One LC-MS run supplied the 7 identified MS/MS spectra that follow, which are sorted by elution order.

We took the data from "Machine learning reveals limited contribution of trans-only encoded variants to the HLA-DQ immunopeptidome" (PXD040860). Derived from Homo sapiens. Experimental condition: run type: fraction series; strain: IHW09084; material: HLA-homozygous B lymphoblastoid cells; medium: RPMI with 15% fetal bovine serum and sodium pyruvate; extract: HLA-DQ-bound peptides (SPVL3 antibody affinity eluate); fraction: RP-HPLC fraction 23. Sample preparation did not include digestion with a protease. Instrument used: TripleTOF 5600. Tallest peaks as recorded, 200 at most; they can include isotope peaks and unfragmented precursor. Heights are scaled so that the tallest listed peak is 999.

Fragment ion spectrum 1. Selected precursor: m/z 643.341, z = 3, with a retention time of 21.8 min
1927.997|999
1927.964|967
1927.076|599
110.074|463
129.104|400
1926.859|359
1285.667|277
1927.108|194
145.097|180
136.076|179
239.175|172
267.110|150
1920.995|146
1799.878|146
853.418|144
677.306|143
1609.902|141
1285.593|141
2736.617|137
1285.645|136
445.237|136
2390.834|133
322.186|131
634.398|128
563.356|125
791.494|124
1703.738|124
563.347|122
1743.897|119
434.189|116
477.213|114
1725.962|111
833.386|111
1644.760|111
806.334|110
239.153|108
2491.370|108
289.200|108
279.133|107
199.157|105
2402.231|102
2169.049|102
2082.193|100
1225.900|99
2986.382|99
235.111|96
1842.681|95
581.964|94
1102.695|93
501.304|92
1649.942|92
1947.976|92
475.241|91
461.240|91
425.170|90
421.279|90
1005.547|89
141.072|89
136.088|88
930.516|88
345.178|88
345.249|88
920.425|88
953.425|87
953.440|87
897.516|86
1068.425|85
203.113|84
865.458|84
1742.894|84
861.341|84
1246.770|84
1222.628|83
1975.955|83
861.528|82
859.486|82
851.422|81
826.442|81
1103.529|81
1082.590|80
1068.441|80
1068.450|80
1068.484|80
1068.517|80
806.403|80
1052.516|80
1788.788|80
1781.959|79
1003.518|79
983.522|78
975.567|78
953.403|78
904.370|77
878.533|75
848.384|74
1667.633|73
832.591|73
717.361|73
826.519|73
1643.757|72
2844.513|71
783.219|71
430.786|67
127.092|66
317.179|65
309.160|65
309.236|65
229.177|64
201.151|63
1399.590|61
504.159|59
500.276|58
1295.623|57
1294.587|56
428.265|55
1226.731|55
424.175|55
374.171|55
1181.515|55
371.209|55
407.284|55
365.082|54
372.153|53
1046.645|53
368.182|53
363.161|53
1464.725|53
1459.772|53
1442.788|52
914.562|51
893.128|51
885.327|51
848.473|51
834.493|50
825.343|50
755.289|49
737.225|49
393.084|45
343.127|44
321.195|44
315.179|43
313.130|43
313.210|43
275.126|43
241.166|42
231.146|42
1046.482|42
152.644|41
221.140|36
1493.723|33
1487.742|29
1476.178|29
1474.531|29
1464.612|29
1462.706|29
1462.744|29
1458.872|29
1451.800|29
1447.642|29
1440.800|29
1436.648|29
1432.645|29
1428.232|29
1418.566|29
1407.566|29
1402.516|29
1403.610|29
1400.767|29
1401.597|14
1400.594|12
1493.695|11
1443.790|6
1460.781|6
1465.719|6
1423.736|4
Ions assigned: 1927.997 parent, 110.074 immonium H, 677.306 y6, 322.186 b3, 634.398 b6, 563.356 b5, 1743.897 y15, 434.189 y4, 477.213 y8++, 581.964 y15+++, 953.425 y8, 1068.450 y9, 430.786 b8++, 1181.515 y10, 1493.723 y13
Candidate sequences:
#1 ALHLKALLDFEDKDGDK - 0.90
Molecular formula: C86H138N22O28 | Explained intensity: 16% | Bonds covered: 10 of 16 | From protein: Major vault protein (MVP, Q14764) | Residues the ladder does not order: A1-L2, F10-E11, D12-K13, D14-K17

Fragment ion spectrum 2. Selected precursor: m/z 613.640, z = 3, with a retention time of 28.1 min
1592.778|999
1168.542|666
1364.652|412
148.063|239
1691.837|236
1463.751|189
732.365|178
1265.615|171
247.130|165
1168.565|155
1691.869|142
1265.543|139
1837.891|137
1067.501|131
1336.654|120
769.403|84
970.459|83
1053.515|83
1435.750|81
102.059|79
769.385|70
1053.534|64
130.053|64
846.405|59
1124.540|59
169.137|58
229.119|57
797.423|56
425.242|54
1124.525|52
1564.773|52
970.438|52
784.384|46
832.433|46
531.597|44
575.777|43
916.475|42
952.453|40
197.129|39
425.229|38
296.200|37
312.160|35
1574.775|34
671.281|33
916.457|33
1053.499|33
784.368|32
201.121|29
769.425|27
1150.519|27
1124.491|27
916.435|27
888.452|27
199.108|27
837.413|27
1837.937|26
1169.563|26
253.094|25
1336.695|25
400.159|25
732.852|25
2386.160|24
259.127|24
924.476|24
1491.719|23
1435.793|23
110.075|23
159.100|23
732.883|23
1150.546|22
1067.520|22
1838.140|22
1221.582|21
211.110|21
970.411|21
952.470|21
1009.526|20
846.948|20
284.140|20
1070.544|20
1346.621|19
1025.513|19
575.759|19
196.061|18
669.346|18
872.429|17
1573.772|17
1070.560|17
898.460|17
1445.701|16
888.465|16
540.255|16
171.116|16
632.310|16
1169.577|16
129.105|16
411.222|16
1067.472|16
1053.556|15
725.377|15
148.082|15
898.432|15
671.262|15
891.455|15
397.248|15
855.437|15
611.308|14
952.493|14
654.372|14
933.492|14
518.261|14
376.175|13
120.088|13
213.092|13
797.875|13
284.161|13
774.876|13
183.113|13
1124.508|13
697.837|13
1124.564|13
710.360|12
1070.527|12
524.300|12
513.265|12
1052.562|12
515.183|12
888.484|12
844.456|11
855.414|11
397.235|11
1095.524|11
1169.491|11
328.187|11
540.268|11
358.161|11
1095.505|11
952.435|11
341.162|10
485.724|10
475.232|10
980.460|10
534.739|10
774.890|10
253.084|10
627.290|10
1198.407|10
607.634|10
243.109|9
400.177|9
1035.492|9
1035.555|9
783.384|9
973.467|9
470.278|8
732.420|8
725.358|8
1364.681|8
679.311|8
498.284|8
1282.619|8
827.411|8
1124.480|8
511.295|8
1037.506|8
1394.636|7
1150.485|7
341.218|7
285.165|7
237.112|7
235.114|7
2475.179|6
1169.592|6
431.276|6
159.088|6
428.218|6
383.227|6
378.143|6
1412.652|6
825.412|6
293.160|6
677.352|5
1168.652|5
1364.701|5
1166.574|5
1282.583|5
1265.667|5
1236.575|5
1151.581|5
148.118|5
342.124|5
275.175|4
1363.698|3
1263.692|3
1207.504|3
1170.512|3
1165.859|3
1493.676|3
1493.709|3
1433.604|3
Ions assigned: 1592.778 b13, 1168.542 b9, 1364.652 b11, 148.063 y1, 1463.751 b12, 732.365 b12++, 1265.615 b10, 247.130 y2, 1691.869 b14, 769.403 b6, 1435.750 a12, 1053.534 b8, 130.053 y1-H2O, 229.119 y2-H2O, 425.242 PVVE internal, 575.777 b9-H2O++, 916.475 b7, 197.129 PV internal, 296.200 PVV internal, 1574.775 b13-H2O, 199.108 b2, 837.413 b14-H2O++, 253.094 HD internal, 1336.695 a11, 1150.546 b9-H2O, 284.140 PW internal, 898.460 b7-H2O, 171.116 a2, 654.372 b5, 518.261 b8-H2O++, 376.175 y3, 1070.527 y9, 328.187 VVE internal, 358.161 y3-H2O, 607.634 parent-H2O+++
Candidate sequences:
#1 TPWLRDFHDPVVEVE - 0.99
Molecular formula: C85H123N21O25 | Explained intensity: 52% | Bonds covered: 11 of 14 | From protein: CMRF35-like molecule 8 (CD300A, Q9UGN4) | Residues the ladder does not order: T1-P2, W3-R5

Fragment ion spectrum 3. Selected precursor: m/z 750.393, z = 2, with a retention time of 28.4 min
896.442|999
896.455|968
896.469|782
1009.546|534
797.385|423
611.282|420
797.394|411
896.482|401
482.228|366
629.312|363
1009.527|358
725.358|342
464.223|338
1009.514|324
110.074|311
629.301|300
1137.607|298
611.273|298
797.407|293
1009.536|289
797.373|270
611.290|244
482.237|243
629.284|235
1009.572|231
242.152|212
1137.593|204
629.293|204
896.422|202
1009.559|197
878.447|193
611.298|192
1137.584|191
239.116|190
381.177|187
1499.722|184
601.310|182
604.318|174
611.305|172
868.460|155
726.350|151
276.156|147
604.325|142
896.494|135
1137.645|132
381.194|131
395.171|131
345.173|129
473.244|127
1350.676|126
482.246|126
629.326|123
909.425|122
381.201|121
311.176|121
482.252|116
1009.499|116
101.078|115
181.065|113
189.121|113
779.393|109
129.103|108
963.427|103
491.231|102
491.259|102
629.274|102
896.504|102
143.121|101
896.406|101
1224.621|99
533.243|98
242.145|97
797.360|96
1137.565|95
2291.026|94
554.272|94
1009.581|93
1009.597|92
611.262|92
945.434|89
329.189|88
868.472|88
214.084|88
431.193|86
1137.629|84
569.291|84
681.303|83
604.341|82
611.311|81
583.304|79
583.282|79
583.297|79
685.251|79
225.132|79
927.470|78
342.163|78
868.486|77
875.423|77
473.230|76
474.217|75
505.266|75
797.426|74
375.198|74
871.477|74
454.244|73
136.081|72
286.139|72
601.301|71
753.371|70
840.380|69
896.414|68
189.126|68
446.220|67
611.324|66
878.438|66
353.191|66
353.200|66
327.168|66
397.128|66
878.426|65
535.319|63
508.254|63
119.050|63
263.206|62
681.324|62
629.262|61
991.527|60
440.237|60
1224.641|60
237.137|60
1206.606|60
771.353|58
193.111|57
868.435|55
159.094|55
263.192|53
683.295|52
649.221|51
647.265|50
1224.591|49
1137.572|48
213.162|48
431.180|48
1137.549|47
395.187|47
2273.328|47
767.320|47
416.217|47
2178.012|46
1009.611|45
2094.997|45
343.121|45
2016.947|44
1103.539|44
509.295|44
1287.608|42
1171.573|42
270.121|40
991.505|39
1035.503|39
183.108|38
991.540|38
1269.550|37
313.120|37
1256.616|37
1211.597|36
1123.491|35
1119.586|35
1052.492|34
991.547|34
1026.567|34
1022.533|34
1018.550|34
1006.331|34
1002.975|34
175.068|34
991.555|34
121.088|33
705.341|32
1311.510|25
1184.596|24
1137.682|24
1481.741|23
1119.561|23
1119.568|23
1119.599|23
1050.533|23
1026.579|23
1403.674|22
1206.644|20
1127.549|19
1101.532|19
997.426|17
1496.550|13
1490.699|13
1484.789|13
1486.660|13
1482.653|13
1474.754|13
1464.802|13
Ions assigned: 896.469 b9, 1009.546 b10, 797.394 b8, 464.223 b5-H2O, 110.074 immonium H, 629.301 b6, 1137.607 b11, 611.290 b6-H2O, 482.237 b5, 878.447 b9-H2O, 601.310 a6, 604.318 b12-NH3++, 726.350 b7, 276.156 y3, 604.325 y6, 381.194 b4, 345.173 y4-H2O, 1350.676 b14-H2O, 189.121 y2, 779.393 b8-H2O, 1224.621 b12, 868.472 a9, 473.230 y5-H2O, 474.217 y5-NH3, 871.477 y9, 454.244 a5, 353.191 a4, 416.217 LQSS internal, 991.540 b10-H2O, 1018.550 y10, 1119.599 y11, 1206.644 b12-H2O
Candidate sequences:
#1 SGVHTFPAVLQSSGL - 0.99
Molecular formula: C67H106N18O21 | Explained intensity: 25% | Bonds covered: 10 of 14 | Residues the ladder does not order: S1-H4, G14-L15

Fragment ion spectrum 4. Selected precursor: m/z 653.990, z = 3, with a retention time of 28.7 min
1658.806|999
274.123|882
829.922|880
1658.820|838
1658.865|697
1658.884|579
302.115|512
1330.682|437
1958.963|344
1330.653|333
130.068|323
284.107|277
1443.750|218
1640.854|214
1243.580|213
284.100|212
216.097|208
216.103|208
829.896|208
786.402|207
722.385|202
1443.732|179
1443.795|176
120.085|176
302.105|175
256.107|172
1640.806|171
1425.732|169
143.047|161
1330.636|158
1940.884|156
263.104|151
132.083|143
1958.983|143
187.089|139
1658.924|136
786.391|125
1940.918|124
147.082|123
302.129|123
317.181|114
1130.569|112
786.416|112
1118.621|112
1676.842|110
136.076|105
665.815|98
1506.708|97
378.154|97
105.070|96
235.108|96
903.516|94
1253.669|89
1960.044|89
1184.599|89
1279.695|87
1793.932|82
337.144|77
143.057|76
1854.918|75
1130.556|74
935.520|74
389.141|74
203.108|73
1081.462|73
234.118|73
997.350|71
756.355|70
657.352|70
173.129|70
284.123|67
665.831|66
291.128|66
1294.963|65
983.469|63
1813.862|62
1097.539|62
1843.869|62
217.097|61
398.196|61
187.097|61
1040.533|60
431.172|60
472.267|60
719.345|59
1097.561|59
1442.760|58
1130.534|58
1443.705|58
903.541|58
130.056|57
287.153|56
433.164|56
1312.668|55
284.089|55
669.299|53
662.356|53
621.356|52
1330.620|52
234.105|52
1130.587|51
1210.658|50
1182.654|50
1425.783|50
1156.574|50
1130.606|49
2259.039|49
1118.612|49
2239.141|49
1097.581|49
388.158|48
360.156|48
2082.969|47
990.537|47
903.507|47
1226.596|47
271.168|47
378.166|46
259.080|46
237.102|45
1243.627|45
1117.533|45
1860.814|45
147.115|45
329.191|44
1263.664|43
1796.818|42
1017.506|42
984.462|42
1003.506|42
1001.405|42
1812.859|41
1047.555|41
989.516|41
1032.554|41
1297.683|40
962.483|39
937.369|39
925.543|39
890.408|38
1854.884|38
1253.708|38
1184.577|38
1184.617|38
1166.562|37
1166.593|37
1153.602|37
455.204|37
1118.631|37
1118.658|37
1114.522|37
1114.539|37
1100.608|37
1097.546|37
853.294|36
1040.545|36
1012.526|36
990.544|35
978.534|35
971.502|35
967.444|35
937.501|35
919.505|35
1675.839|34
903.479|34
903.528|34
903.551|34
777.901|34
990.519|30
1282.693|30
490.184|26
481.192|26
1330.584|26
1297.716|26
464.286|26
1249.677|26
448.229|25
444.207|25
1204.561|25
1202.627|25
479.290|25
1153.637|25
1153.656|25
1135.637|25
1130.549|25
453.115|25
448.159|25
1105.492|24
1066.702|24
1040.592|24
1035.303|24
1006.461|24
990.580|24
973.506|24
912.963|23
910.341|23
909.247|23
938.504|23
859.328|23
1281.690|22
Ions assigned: 274.123 a2, 829.922 y15++, 1658.865 y15, 302.115 b2, 1330.682 y12, 1443.750 y13, 1640.854 y15-H2O, 284.100 b2-H2O, 216.097 y2-H2O, 722.385 y13++, 1425.732 y13-H2O, 786.416 y14++, 136.076 immonium Y, 1130.556 y10, 389.141 b3, 756.355 y7, 665.831 y12++, 291.128 y3, 983.469 y9, 1813.862 b16, 1312.668 y12-H2O, 234.105 y2, 360.156 y4-H2O, 1226.596 y11-NH3, 378.166 y4, 1243.627 y11, 1796.818 b16-NH3, 777.901 y14-NH3++
Candidate sequences:
#1 DWSQLSIFRASKYSGSQ - 0.99
Molecular formula: C87H130N24O28 | Explained intensity: 29% | Bonds covered: 12 of 16 | From protein: Sortilin-related receptor (SORL1, Q92673) | Residues the ladder does not order: D1-W2, R9-A10, S11-Y13

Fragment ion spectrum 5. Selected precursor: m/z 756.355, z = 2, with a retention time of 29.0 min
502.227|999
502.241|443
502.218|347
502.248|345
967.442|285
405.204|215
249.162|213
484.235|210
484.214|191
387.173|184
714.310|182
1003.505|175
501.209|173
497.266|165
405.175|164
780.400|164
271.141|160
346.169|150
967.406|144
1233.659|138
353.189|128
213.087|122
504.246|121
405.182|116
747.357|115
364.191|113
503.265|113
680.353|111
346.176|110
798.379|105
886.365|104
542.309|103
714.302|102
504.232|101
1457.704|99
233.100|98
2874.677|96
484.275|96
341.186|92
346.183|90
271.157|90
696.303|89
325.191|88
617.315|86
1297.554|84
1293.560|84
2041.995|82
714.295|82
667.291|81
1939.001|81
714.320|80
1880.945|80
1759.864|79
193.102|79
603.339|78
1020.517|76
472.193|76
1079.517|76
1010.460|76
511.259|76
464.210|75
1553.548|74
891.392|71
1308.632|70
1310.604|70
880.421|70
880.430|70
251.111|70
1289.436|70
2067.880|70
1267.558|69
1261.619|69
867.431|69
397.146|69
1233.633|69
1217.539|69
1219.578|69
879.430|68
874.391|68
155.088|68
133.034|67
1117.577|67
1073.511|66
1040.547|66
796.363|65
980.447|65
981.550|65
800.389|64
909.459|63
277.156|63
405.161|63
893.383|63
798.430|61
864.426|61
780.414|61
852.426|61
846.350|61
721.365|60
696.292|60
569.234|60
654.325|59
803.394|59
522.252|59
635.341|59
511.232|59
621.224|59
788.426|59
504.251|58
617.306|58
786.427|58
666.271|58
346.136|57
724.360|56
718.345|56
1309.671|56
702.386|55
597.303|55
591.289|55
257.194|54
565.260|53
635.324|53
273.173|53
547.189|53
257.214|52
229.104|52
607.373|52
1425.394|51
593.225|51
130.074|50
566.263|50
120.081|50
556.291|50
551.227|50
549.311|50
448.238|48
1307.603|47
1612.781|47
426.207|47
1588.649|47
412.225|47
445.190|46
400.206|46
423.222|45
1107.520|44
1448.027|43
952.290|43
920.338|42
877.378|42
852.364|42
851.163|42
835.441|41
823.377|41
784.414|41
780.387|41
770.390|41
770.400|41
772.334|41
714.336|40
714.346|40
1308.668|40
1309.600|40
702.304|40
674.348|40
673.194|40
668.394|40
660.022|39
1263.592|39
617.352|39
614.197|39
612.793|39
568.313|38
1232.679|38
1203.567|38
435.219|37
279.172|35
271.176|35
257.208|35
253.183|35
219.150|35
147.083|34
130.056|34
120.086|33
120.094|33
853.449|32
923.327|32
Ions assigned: 502.227 y5, 249.162 a2, 484.214 y5-H2O, 387.173 y4-H2O, 714.310 y7, 780.400 b7-H2O, 405.182 y4, 747.357 parent-H2O++, 364.191 b3, 346.176 b3-H2O, 233.100 y2-H2O, 696.303 y7-H2O, 251.111 y2, 1261.619 b12, 1217.539 y12-H2O, 277.156 b2, 635.341 b6, 565.260 PDPPGT internal, 1107.520 b10, 877.378 y8
Candidate sequences:
#1 LYSITGYPDPPGTM - 0.90
Molecular formula: C69H102N14O22S | Explained intensity: 20% | Bonds covered: 7 of 13 | From protein: C-type lectin domain family 17, member A (CLEC17A, Q6ZS10) | Residues the ladder does not order: L1-Y2, I4-G6, P8-D9, P11-G12, T13-M14

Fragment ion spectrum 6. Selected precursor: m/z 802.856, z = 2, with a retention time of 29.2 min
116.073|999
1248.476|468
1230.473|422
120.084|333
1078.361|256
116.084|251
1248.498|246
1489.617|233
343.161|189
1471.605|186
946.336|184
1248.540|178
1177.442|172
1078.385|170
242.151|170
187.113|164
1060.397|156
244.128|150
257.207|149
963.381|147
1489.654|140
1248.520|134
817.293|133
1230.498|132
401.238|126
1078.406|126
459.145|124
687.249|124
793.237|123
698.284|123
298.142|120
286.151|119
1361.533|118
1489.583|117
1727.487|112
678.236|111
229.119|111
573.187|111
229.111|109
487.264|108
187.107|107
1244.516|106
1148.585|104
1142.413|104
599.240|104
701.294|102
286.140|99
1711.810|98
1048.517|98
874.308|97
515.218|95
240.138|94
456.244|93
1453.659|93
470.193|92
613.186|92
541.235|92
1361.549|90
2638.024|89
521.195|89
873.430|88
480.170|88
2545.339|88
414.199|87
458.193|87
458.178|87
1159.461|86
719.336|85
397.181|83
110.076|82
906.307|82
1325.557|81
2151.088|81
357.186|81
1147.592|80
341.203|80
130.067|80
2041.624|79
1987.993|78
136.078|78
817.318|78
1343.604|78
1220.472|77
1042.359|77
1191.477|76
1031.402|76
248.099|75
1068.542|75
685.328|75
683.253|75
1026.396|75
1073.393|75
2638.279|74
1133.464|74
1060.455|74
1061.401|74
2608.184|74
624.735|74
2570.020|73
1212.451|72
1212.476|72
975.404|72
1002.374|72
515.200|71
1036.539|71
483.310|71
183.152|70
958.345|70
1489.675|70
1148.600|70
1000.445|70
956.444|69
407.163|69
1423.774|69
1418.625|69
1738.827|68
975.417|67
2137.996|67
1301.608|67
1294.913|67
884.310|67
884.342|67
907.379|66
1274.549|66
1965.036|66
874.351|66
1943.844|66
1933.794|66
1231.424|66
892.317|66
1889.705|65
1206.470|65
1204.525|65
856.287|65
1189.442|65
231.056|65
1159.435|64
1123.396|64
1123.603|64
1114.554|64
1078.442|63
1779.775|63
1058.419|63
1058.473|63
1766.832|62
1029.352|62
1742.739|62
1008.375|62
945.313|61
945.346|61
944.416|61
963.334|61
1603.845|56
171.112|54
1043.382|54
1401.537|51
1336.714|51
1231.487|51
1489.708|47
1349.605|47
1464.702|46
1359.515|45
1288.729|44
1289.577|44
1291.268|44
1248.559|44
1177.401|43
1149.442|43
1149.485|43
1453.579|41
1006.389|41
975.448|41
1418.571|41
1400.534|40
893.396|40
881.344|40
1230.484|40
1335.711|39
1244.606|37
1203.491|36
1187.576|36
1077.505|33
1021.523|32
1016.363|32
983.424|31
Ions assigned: 1248.498 b12, 1471.605 b15-H2O, 946.336 b9-NH3, 1177.442 b11, 1060.397 b10-H2O, 244.128 y3, 963.381 b9, 1489.654 b15, 817.293 b8-NH3, 1230.498 b12-H2O, 1078.406 b10, 687.249 b7, 187.107 y2, 286.140 b3, 515.218 b5, 1159.461 b11-H2O, 1061.401 b10-H2O isotope, 1418.625 b14, 1204.525 y12, 945.346 b9-H2O
Candidate sequences:
#1 GDIDNDGFEDVAIGAP - 0.99
Molecular formula: C68H101N17O28 | Explained intensity: 15% | Bonds covered: 11 of 15 | From protein: Integrin alpha-4 (ITGA4, P13612) | Residues the ladder does not order: G1-I3, D6-G7, F8-E9

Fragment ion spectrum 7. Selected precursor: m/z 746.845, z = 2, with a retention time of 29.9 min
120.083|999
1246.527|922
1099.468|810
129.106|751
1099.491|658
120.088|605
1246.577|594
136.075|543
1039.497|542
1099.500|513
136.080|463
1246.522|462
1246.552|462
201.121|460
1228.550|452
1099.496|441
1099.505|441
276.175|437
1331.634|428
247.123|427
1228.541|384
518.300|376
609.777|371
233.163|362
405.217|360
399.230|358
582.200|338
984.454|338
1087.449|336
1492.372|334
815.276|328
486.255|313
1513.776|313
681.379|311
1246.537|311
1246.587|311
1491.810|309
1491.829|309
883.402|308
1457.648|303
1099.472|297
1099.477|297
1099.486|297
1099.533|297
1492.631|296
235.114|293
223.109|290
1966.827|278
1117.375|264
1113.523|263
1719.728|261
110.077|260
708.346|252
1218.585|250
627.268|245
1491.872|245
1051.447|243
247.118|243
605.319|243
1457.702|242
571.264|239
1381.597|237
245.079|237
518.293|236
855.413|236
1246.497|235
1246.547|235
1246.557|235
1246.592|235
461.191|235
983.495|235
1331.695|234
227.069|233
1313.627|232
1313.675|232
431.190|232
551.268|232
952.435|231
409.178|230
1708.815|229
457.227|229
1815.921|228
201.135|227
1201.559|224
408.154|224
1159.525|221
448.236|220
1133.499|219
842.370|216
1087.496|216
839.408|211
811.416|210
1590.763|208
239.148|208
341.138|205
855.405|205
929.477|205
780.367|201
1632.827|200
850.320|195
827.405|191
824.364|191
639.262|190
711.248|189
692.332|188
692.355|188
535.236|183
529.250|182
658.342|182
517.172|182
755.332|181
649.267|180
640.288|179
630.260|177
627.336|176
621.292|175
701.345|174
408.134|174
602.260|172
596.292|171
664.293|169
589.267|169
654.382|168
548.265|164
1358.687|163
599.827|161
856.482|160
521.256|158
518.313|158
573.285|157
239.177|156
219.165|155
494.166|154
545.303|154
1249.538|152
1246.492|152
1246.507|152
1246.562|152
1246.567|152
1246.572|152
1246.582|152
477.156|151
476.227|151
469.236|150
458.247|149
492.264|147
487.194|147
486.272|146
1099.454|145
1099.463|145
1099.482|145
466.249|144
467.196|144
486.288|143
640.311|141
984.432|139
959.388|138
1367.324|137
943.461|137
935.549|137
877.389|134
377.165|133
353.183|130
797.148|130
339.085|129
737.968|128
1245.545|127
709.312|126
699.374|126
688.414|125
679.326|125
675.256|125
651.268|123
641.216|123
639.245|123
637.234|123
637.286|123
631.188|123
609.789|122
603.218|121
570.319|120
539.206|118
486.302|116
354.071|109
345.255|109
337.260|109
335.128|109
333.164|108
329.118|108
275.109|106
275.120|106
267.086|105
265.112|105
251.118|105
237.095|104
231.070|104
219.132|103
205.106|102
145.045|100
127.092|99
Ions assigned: 120.083 immonium F, 136.075 immonium Y, 1228.550 b10-H2O, 1099.496 b9, 276.175 b2, 518.300 b4, 405.217 b3, 984.454 b8, 605.319 b5, 855.413 b7, 1246.557 b10, 692.355 b6, 664.293 y11-H2O++
Candidate sequences:
#1 FKELSSYEDFLD - 0.90
Molecular formula: C69H97N13O24 | Explained intensity: 11% | Bonds covered: 9 of 11 | From protein: Leucyl-cystinyl aminopeptidase (LNPEP, Q9UIQ6) | Residues the ladder does not order: F1-K2, L11-D12